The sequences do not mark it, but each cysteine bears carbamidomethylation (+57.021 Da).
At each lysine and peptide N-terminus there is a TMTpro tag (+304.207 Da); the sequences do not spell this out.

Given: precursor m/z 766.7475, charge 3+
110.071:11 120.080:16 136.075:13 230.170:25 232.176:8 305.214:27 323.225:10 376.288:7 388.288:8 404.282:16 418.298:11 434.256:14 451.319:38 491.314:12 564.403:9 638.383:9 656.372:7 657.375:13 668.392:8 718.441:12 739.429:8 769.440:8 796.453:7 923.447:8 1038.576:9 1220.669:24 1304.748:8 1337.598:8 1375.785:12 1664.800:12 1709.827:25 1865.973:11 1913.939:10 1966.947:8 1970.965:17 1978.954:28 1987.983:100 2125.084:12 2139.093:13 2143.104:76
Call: no reliable match

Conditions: Sampled organism(s): Mus musculus. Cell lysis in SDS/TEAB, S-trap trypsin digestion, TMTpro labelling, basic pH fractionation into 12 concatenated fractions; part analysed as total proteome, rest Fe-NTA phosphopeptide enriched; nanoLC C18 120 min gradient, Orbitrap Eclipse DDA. Digestion was done with trypsin.